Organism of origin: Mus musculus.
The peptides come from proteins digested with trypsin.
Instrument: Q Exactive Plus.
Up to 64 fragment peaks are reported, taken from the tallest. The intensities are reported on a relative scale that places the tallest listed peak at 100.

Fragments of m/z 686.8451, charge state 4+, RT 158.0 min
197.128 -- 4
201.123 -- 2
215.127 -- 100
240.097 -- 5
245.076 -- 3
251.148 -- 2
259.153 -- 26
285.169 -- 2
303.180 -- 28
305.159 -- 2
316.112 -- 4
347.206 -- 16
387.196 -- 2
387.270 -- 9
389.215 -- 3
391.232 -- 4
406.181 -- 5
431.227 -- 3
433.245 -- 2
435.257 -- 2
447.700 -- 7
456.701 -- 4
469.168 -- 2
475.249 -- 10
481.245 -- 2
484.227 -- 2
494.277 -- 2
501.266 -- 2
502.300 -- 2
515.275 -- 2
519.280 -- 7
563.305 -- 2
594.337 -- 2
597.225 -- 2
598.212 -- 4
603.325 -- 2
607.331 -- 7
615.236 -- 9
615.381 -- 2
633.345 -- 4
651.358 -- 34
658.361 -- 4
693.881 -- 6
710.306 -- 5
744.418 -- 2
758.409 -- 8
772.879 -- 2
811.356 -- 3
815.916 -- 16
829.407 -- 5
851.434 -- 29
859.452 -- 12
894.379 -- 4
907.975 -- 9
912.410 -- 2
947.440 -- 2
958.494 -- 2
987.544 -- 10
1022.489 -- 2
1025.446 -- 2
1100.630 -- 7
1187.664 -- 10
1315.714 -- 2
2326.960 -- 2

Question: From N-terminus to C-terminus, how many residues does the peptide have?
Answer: It has 24 residues.

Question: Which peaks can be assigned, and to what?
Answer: 387.27 = y3, 502.30 = y4, 615.38 = y5, 744.42 = y6, 859.45 = y7, 987.54 = y8, 494.28 = y8++, 1100.63 = y9, 1187.66 = y10, 594.34 = y10++, 1315.71 = y11, 658.36 = y11++, 693.88 = y12++, 758.41 = y13++, 815.92 = y14++, 851.43 = y15++, 907.98 = y16++, 958.49 = y17++, 615.24 = b5, 240.10 = b2-NH3, 469.17 = b4-NH3, 597.23 = b5-H2O, 598.21 = b5-NH3, 710.31 = b6-H2O, 811.36 = b7-H2O, 912.41 = b8-H2O, 316.11 = internal ADE

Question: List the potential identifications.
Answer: {"QQNDELTTLADEAQSLKDEIDVLR": "99%"}

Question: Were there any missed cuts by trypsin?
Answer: 1 found, after K17.